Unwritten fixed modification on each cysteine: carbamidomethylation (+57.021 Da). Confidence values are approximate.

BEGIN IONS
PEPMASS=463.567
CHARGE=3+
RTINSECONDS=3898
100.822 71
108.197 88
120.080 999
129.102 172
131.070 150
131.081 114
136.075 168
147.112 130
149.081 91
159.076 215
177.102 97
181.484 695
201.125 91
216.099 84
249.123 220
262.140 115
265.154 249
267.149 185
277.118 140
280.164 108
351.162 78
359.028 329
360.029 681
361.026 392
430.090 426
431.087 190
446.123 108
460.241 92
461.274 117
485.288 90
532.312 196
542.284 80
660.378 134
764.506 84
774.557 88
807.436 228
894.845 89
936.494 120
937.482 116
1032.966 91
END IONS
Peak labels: 120.080 (imm(F)) | 129.102 (y1-H2O) | 131.081 (a2) | 147.112 (y1) | 159.076 (b2) | 262.140 (y2) | 460.241 (y8-NH3 2+) | 461.274 (y4) | 532.312 (y5) | 542.284 (y9 2+) | 660.378 (y6) | 807.436 (y7) | 936.494 (y8)
Ranked matches:
1. TGFFEFQAAKDK | 99%
Chemical formula: C65H93N15O19; Calculated monoisotopic mass: 1387.6772 Da; Explained intensity: 34%; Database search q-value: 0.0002; Protein: Leucine--tRNA ligase, cytoplasmic (LARS1, Q9P2J5); Protein positions: 823-834; Species: Homo sapiens; Precursor neutral mass: 1387.679 Da; Residues whose order the peaks leave open: T1-G2, A9-K10

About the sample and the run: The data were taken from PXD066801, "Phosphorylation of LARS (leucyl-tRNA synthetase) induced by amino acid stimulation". Species: Homo sapiens. Sample details: strain: HEK293T; material: cells; genotype: overexpression of FLAG-tagged LARS; extract: anti-FLAG affinity purification, in-gel digest of LARS band. The digest was prepared with trypsin. The experiment used Orbitrap Eclipse as its mass spectrometer.